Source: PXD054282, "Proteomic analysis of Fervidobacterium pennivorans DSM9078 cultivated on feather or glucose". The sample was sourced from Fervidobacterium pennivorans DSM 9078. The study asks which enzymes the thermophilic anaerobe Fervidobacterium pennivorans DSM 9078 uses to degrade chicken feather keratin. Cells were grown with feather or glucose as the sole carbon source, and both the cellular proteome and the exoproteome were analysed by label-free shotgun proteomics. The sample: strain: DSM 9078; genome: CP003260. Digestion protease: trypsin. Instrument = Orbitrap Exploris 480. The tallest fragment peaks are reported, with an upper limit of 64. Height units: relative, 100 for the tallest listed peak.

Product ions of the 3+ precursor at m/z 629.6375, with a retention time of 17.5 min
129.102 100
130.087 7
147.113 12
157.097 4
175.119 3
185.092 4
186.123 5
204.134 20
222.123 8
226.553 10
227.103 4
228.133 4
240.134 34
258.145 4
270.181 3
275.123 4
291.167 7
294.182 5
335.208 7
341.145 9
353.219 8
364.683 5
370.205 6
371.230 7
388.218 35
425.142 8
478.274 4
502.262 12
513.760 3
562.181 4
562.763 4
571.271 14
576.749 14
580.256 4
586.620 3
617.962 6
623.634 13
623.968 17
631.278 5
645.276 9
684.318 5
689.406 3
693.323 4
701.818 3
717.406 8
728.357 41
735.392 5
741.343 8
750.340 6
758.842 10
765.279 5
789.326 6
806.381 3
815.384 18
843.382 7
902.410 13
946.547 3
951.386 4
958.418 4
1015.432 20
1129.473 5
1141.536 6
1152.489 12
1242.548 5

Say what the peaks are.
129.102,y1-H2O
130.087,y1-NH3
147.113,y1
157.097,int(PS-CO)
185.092,int(PS)
186.123,y2-H2O
204.134,y2
227.103,int(PE)
228.133,int(LN)
240.134,b2-H2O
258.145,b2
275.123,int(HH)
291.167,y3
341.145,int(PEN)
353.219,b3-H2O
364.683,y7++
370.205,y4-H2O
371.230,b3
388.218,y4
425.142,int(HGDD)
478.274,int(LNLH)
502.262,y5
513.760,b9-H2O++
571.271,b10-H2O++
576.749,y11++
586.620,y16+++
623.634,precursor-H2O+++
623.968,precursor-NH3+++
645.276,y12++
684.318,b12-H2O++
693.323,b12++
701.818,y13++
717.406,b6-H2O
728.357,y7
741.343,b13-H2O++
750.340,b13++
758.842,y14++
806.381,y15-H2O++
815.384,y15++
843.382,y8
958.418,y9
1015.432,y10
1141.536,b10-H2O
1152.489,y11

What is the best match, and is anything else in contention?
#1 EKLNLHHGDDPENPSGK, 99%